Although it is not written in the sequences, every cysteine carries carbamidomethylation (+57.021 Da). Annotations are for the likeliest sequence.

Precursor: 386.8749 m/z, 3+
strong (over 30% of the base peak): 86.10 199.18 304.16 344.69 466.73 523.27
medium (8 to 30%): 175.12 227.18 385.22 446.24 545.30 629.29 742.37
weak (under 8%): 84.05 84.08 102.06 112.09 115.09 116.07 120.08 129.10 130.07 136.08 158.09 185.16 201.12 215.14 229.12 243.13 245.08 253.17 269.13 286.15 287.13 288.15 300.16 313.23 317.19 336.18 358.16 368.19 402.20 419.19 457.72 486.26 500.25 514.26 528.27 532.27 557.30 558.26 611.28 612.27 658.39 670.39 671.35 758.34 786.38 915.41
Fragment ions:
imm(L/I): 86.10
y5^2: 344.69
y2: 304.16
a2: 199.18
y8^2: 523.27
y7^2: 466.73
y1: 175.12
internal DIR: 385.22
b2: 227.18
y6^2: 402.20
y7-H2O^2: 457.72
y4-NH3: 558.26
y3: 419.19
y8-H2O^2: 514.26
imm(R-NH3): 112.09
y6-NH3: 786.38
internal IE-CO: 215.14
y5-NH3^2: 336.18
y1-NH3: 158.09
y2-H2O: 286.15
y7-NH3: 915.41
y2-NH3: 287.13
internal DIRD: 500.25
y5-NH3: 671.35
internal DI-CO: 201.12
internal IE: 243.13
internal IED: 358.16
internal ED: 245.08
y4^2: 288.15
imm(E): 102.06
internal DI: 229.12
imm(E-H2O): 84.05
First choice: LIEDIRDER
Reliability: 0.99
Formula: C48H83N15O18
Mass error: -1.0 ppm
Matched intensity: 80%
Protein: RagB/SusD domain protein (PBR_0102, D8E0Q2)
Location: 449-457
Apparently also in the isolation window: LLVEAAR/2 at m/z 386.24, with y3 317.19, y4 446.24, y5 545.30, y6 658.39

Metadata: The biological material was derived from Segatella baroniae B14. Digestion was done with trypsin. Instrument: Q Exactive HF; fragmentation: HCD.